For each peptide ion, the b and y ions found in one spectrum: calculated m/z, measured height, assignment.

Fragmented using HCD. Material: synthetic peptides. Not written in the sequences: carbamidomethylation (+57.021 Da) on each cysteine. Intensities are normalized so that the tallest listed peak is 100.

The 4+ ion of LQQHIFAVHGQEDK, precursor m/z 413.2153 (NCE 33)
147.11[38] [y(1)]; 242.15[13] [b(2)];
254.14[2] [b(4)++]; 262.14[52] [y(2)];
295.15[1] [y(8)+++]; 357.16[73] [y(6)++];
370.21[7] [b(3)]; 391.18[10] [y(3)];
406.70[14] [y(7)++]; 427.55[18] [y(11)+++];
442.22[17] [y(8)++]; 501.92[6] [b(13)+++];
515.75[35] [y(9)++]; 519.24[7] [y(4)];
572.29[16] [y(10)++]; 576.26[100] [y(5)];
620.35[1] [b(5)]; 640.82[12] [y(11)++];
713.32[78] [y(6)]; 767.42[1] [b(6)];
812.39[14] [y(7)]; 838.46[2] [b(7)];
883.43[15] [y(8)]; 1030.50[15] [y(9)];
1143.58[2] [y(10)]

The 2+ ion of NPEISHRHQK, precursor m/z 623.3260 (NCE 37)
147.11[86] [y(1)]; 212.10[63] [b(2)];
275.17[14] [y(2)]; 341.15[45] [b(3)];
412.23[14] [y(3)]; 453.26[19] [y(7)++];
550.27[19] [b(9)++]; 566.30[51] [y(9)++];
568.33[19] [y(4)]; 705.39[38] [y(5)];
792.42[100] [y(6)]; 834.42[10] [b(7)];
905.51[50] [y(7)]; 971.48[11] [b(8)];
1034.55[26] [y(8)]

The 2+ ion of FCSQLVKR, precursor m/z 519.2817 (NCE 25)
175.12[21] [y(1)]; 303.21[13] [y(2)];
308.11[47] [b(2)]; 365.73[11] [y(6)++];
395.14[4] [b(3)]; 402.28[13] [y(3)];
445.75[51] [y(7)++]; 515.37[14] [y(4)];
523.20[5] [b(4)]; 636.28[6] [b(5)];
643.42[13] [y(5)]; 730.46[100] [y(6)];
735.35[3] [b(6)]; 890.49[11] [y(7)]